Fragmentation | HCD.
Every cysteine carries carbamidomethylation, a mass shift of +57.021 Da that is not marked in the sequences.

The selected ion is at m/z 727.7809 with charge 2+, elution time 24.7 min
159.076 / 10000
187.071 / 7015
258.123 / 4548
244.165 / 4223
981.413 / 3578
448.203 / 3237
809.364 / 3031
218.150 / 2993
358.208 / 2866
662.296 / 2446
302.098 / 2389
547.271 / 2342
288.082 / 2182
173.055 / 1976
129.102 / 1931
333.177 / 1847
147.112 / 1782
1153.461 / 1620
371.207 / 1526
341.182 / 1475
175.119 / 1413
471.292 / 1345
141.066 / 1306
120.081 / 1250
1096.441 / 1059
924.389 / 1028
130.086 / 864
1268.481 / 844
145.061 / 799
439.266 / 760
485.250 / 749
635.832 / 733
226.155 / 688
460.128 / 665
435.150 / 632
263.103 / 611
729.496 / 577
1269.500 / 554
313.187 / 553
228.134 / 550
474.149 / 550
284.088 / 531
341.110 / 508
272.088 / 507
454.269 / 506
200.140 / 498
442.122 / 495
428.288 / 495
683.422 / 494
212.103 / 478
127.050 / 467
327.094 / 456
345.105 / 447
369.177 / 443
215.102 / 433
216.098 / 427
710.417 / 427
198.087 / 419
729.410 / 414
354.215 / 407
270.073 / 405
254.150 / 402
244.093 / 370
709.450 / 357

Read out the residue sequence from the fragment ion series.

Charge 2+ and m/z 727.7809 put the neutral mass of the precursor at 1453.547 Da.

The y series goes from the C-terminus, and its starting value is water plus a proton (19.018):
y1 147.112: +128.094 = K
y2 218.150: +71.038 = A
y3 333.177: +115.027 = D
y4 448.203: +115.026 = D
y5 547.271: +99.068 = V
y6 662.296: +115.025 = D
y7 809.364: +147.068 = F
y8 924.389: +115.025 = D
y9 981.413: +57.024 = G
y10 1096.441: +115.028 = D
y11 1153.461: +57.020 = G
y12 1268.481: +115.020 = D
MH+ exceeds the last y ion by 186.07, corresponding to maybe W, or A + D, or E + G; order not shown

b series read N-terminus first; origin at a proton (1.007):
b 187.071: +186.064 = maybe W, or A + D, or E + G; order not shown
b 302.098: +115.027 = D
b 474.149: +172.051 = maybe D + G; order not shown

Result: [gap 186.064]DGDGDFDVDDAK, incomplete where a mass is shown.

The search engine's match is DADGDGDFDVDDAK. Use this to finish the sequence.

DA accounts for the 186.064 gap (calc. 186.064).
Whole peptide: calculated 1453.548 Da, measured 1453.547.

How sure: 0.99
Assigned peaks: immonium F = 120.081, y1-H2O = 129.102, y1-NH3 = 130.086, internal DG-CO = 145.061, y1 = 147.112, a2 = 159.076, internal DG = 173.055, b2 = 187.071, y2-H2O = 200.140, internal DV = 215.102, y2 = 218.150, internal ADG = 244.093, internal DF = 263.103, b3-H2O = 284.088, internal DGD = 288.082, b3 = 302.098, y3 = 333.177, b4-H2O = 341.110, internal DGDG = 345.105, internal DGDF = 435.150, y4 = 448.203, b5 = 474.149, y5 = 547.271, y6 = 662.296, y7 = 809.364, y8 = 924.389, y9 = 981.413, y10 = 1096.441, y11 = 1153.461, y12 = 1268.481